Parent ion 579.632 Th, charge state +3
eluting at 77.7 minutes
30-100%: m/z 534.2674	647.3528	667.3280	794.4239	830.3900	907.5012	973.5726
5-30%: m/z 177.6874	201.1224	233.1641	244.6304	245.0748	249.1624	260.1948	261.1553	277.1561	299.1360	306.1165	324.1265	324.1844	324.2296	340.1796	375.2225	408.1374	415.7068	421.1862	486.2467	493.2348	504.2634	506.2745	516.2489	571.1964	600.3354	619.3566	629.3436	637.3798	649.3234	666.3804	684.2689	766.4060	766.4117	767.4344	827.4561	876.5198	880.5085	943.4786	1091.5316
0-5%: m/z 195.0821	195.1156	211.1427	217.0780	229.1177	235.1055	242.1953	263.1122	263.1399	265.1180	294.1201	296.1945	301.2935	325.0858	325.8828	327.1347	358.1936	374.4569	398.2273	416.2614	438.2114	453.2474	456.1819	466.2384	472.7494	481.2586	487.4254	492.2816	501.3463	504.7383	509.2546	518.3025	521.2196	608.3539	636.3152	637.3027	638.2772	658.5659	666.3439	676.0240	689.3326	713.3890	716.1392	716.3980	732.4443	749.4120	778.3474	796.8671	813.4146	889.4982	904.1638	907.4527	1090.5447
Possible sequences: {"EGHPILFLYYEDLK": "near certain"}
Mods: none
Share of listed intensity explained: 67%
Backbone bonds with an ion: 10 of 13
Protein: Sulfotransferase 1B1 (Sult1b1, P52847)
Residues: 185-198
Organism: Rattus norvegicus
Order taken from the database: E1-H3, L13-K14
What each peak is:
260.19	y2 +LK
375.22	y3 +D
504.26	y4 +E
667.33	y5 +Y
830.39	y6 +Y
415.71	y6^2
943.48	y7 +L
1090.54	y8 +F
324.13	b3 +EGH
421.19	b4 +P
534.27	b5 +I
647.35	b6 +L
324.18	b6^2
794.42	b7 +F
907.50	b8 +L
358.19	y3-NH3
486.25	y4-H2O
649.32	y5-H2O
306.12	b3-H2O
516.25	b5-H2O
629.34	b6-H2O
889.50	b8-H2O
506.27	a5
619.36	a6
201.12	DL-CO internal
211.14	PI internal
229.12	DL internal
245.07	ED internal
277.16	LY internal
324.23	PIL internal
327.13	YY internal
408.14	YED internal

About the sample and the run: The biological material was derived from Rattus norvegicus. The sample: strain: Sprague-Dawley; material: liver tissue. Protease for the digest: trypsin. Instrument | impact II.